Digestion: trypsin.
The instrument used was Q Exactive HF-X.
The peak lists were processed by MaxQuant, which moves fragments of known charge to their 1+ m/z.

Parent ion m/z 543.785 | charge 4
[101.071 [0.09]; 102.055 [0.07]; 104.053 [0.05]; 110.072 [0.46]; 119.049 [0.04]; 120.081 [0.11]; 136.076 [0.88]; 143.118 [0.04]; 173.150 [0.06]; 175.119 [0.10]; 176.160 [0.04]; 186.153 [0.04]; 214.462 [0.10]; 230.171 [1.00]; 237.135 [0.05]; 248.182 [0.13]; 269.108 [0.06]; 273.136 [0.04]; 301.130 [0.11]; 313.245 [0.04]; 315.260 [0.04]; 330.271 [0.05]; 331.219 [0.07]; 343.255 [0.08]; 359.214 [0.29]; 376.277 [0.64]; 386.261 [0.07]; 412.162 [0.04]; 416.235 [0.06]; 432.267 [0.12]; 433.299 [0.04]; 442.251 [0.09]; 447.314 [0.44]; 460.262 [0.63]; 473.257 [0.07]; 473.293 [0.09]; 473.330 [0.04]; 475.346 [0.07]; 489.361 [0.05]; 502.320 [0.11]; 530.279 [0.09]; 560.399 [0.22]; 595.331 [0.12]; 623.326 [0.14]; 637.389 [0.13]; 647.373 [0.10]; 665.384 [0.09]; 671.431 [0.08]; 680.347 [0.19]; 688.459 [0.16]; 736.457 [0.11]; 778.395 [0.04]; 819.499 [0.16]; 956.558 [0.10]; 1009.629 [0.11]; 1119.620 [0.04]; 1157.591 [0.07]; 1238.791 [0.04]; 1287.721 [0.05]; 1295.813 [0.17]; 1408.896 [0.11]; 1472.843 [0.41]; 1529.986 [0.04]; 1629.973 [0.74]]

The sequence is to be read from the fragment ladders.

At charge 4+, a precursor m/z of 543.785 gives a neutral mass of 2171.111 Da.

y ladder from the C-terminus, baseline water + proton = 19.018:
y1 376.277: +357.259 = K(+229.16)
y2 447.314: +71.037 = A
y3 560.399: +113.085 = L/I
y4 688.459: +128.060 = Q
y5 819.499: +131.040 = M
y6 956.558: +137.059 = H
y7 1119.620: +163.062 = Y
Final y -> MH+: 1052.50 = a gap (residues unknown)

b series | from N-terminus | start H+ (1.007):
b1 359.214: +358.207 = E with the terminal +229.16
b2 460.262: +101.048 = T
b3 623.326: +163.064 = Y
b4 680.347: +57.021 = G

Joining the ladders at b 680.347 and y 1119.620: 373.16 = a gap (residues unknown)

That gives (+229.16)-ETYG[373.16]YHMQLAK(+229.16); these steps do not settle the rest. L stands for leucine or isoleucine, which have the same mass.

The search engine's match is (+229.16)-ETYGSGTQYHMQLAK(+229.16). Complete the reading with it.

373.16: SGTQ, 373.160 by calculation
Whole peptide: calculated 2171.109 Da, measured 2171.111.

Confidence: 99%
Marked peaks:
376.277  y1
447.314  y2
560.399  y3
688.459  y4
819.499  y5
956.558  y6
1119.620  y7
359.214  b1
460.262  b2
623.326  b3
680.347  b4
671.431  y4-NH3
442.251  b2-H2O
331.219  a1
432.267  a2
595.331  a3
269.108  int. HM
273.136  int. YH-CO
301.130  int. YH
101.071  imm(Q)
102.055  imm(E)
104.053  imm(M)
110.072  imm(H)
136.076  imm(Y)
230.171  cleaved tag